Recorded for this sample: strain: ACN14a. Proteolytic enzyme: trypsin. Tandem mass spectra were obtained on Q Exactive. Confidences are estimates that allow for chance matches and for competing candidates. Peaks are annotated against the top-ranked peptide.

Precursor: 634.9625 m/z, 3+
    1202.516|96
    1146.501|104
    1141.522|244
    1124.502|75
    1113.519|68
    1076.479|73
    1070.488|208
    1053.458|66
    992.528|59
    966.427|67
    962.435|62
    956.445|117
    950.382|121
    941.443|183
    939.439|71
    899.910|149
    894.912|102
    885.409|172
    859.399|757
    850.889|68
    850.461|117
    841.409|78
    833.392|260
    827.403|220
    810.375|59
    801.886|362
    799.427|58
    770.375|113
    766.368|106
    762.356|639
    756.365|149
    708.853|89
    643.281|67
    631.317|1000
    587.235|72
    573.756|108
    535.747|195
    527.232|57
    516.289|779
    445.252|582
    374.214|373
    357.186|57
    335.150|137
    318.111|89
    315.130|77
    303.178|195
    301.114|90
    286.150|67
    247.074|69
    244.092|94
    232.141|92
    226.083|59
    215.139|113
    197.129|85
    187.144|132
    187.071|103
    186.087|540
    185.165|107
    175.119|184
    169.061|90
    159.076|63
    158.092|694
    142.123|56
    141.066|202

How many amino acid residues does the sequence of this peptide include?
Length: 19 residues.

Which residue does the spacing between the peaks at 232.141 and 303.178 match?
The difference is 71.037, which corresponds to alanine (A), residue mass 71.037.

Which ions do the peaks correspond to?
175.119 (y_1) | 232.141 (y_2) | 303.178 (y_3) | 374.214 (y_4) | 445.252 (y_5) | 516.289 (y_6) | 631.317 (y_7) | 762.356 (y_8) | 833.392 (y_9) | 962.435 (y_10) | 1076.479 (y_11) | 708.853 (y_14++) | 766.368 (y_15++) | 801.886 (y_16++) | 859.399 (y_17++) | 894.912 (y_18++) | 186.087 (b_2) | 301.114 (b_3) | 643.281 (b_6) | 756.365 (b_7) | 827.403 (b_8) | 941.443 (b_9) | 1070.488 (b_10) | 535.747 (b_10++) | 1141.522 (b_11) | 286.150 (y_3-NH3) | 357.186 (y_4-NH3) | 850.889 (y_17-NH3++) | 169.061 (b_2-NH3) | 810.375 (b_8-NH3) | 1053.458 (b_10-NH3) | 527.232 (b_10-NH3++) | 1124.502 (b_11-NH3) | 158.092 (a_2) | 159.076 (int AD-CO) | 187.071 (int AD) | 226.083 (int NE-H2O) | 244.092 (int NE) | 247.074 (int MD) | 315.130 (int ANE) | 318.111 (int AMD)

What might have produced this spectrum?
NADADRLANEAMDAAAAGR
Probability correct: 0.99

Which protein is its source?
Bifunctional protein (Ribonuclease H/phosphoglycerate mutase) (FRAAL2221, Q0RNL6), residues 140 to 158.

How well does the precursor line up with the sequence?
Against the calculated m/z of 634.9623, the error is +0.4 ppm.

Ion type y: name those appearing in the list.
y1, y2, y3, y4, y5, y6, y7, y8, y9, y10, y11, y14, y15, y16, y17 and y18.

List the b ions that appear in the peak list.
b2, b3, b6, b7, b8, b9, b10 and b11.